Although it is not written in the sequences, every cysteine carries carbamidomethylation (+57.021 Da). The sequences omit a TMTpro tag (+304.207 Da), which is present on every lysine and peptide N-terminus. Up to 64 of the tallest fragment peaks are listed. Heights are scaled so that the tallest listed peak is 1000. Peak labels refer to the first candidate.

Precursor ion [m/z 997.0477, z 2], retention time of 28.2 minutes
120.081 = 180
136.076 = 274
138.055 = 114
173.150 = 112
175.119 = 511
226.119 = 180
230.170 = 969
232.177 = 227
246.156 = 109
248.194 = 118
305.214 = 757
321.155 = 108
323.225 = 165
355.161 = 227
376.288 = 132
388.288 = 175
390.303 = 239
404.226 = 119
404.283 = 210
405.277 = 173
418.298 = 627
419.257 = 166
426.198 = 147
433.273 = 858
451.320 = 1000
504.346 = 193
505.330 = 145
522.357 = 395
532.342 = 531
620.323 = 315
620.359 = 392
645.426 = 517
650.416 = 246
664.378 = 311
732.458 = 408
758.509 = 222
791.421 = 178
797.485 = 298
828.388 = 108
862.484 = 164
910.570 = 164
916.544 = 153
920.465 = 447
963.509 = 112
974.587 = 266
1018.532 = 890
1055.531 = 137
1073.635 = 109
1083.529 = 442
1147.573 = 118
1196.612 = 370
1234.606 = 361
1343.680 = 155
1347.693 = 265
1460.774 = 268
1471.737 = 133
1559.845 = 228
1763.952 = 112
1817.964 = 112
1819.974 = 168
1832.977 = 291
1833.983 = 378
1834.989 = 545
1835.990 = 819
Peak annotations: 120.081 is immonium F; 136.076 is immonium Y; 305.214 is whole tag; 390.303 is a1; 418.298 is b1; 451.320 is y1; 504.346 is y2-H2O; 505.330 is b2; 522.357 is y2; 620.359 is b3; 650.416 is y3; 791.421 is b5; 797.485 is y4; 910.570 is y5; 920.465 is b6; 1055.531 is a7; 1073.635 is y6; 1083.529 is b7; 1196.612 is b8; 1343.680 is b9; 1471.737 is b10
Top candidate: LSDGNEYLFQAK
Reliability: confident, 99%
Lower-ranked matches: none
Modified residues: only the fixed ones; Elemental formula: C78[13C]14H143N17[15N]4O27; Theoretical neutral mass: 1992.0813 Da; Intensity explained: 36%; Bonds covered: 10 of 11; Taxon: Mus musculus; Residues the ladder does not order: G4-N5

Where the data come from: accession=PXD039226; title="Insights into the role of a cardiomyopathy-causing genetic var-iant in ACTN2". The sample comes from Mus musculus. Proteolysis: trypsin. Source instrument: Q Exactive HF.